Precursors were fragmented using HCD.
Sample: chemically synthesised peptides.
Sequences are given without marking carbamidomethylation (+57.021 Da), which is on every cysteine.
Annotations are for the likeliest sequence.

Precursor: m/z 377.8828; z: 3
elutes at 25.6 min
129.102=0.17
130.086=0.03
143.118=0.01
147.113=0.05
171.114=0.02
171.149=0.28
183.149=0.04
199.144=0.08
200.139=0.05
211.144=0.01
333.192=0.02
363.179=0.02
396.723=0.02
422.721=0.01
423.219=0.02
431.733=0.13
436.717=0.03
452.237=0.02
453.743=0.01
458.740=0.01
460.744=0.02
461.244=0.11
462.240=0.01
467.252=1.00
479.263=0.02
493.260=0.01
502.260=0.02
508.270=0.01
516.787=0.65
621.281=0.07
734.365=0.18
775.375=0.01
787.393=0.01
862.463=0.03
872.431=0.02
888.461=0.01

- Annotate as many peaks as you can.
  147.113 → y1 +K
333.192 → y2 +W
621.281 → y4 +CQ
734.365 → y5 +L
862.463 → y6 +K
431.733 → y6++
467.252 → y7++ +A
516.787 → y8++ +V
199.144 → b2 +VV
129.102 → y1-H2O
130.086 → y1-NH3
423.219 → y6-NH3++
458.740 → y7-NH3++
508.270 → y8-NH3++
171.149 → a2
143.118 → int. VA-CO
171.114 → int. VA
200.139 → int. AK

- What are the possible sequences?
  VVAKLCQWK (confident, 99%)

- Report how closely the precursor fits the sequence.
  That is an error of -0.4 ppm, since the calculated m/z is 377.8830.